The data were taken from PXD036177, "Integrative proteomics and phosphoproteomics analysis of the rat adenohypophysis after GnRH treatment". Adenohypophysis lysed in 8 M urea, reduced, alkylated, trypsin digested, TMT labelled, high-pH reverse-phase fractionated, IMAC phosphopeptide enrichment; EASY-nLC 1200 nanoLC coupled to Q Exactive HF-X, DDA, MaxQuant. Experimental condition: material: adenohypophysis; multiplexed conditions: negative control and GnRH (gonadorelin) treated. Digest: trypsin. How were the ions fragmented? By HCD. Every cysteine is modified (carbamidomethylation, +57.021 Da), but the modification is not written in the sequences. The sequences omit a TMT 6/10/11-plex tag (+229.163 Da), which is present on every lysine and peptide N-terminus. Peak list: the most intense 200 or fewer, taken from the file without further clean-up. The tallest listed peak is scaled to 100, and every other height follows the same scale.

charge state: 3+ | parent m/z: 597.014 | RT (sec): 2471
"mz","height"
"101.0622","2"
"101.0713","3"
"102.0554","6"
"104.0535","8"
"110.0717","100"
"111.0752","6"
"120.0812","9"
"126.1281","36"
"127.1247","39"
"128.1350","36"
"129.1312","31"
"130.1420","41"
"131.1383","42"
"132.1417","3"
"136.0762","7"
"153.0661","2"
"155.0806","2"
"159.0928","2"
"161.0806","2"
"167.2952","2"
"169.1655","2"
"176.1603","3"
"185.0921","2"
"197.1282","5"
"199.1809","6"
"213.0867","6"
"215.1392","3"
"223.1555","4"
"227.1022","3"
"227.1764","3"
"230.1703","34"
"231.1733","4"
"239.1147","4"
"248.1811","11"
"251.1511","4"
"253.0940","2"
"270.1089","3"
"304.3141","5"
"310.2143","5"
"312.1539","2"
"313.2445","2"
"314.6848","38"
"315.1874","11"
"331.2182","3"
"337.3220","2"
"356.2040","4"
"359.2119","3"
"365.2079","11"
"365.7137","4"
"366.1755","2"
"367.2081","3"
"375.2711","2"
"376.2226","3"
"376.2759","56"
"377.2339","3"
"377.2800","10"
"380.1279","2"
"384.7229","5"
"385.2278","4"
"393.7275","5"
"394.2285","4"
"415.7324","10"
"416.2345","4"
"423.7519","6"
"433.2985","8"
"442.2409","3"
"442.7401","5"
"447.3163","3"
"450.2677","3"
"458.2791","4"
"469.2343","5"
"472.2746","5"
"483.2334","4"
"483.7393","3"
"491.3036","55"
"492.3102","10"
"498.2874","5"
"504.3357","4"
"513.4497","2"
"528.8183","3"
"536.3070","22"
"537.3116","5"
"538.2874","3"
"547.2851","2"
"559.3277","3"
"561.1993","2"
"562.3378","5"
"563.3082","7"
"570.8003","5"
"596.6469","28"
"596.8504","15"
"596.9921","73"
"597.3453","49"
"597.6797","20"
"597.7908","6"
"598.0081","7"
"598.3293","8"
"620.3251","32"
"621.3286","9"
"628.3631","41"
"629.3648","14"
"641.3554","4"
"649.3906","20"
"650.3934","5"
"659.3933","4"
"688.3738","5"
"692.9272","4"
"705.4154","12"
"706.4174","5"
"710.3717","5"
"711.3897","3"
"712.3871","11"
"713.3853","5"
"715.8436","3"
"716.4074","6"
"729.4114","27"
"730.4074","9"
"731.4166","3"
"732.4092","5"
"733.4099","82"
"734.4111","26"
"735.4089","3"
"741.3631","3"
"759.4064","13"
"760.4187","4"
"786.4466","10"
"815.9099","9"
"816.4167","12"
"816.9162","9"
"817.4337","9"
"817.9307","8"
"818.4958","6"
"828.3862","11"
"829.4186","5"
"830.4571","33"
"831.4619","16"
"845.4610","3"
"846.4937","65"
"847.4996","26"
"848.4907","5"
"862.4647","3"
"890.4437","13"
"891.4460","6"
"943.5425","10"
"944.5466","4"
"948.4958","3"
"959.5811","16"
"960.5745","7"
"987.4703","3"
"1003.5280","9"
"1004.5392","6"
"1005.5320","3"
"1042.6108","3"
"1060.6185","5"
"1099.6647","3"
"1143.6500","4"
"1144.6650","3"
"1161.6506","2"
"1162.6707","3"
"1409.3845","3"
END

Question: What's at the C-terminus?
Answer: Lysine, written K.

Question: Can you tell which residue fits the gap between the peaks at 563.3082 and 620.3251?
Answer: Observed 57.0169, residue mass 57.0215, matched to glycine (G).

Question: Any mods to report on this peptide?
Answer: Modifications to report: none.

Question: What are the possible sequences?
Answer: FGEGIIITTHDK (confidence 99%)

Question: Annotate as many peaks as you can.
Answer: 102.0554 immonium E, 110.0717 immonium H, 111.0752 immonium H isotope, 120.0812 immonium F, 126.1281 reporter ion, 127.1247 reporter ion, 128.1350 reporter ion, 129.1312 reporter ion, 130.1420 reporter ion, 131.1383 reporter ion, 132.1417 reporter ion isotope, 197.1282 int(IT-H2O), 199.1809 int(II-CO), 215.1392 int(IT), 227.1764 int(II), 230.1703 cleaved tag, 231.1733 cleaved tag isotope, 239.1147 int(TH), 253.0940 int(HD), 314.6848 y3++, 315.1874 y3++ isotope, 356.2040 y4-H2O++, 365.2079 y4++, 376.2759 y1, 377.2800 y1 isotope, 415.7324 y5++, 416.2345 y5++ isotope, 472.2746 y6++, 491.3036 y2, 492.3102 y2 isotope, 528.8183 y7++, 563.3082 b3, 620.3251 b4, 621.3286 b4 isotope, 628.3631 y3, 629.3648 y3 isotope, 705.4154 a5, 706.4174 a5 isotope, 712.3871 y4-NH3, 713.3853 y4-NH3 isotope, 729.4114 y4, 733.4099 b5, 734.4111 b5 isotope, 735.4089 b5 2nd isotope, 818.4958 a6, 830.4571 y5, 831.4619 y5 isotope, 846.4937 b6, 847.4996 b6 isotope, 943.5425 y6, 944.5466 y6 isotope, 959.5811 b7, 1042.6108 b8-H2O, 1060.6185 b8
Another precursor seems to contribute: TVEEAMLHICK, 3+, precursor 597.00. Ions: 536.3070 y2, 559.3277 b3, 649.3906 y3, 688.3738 b4, 759.4064 b5, 786.4466 y4, 1003.5280 b7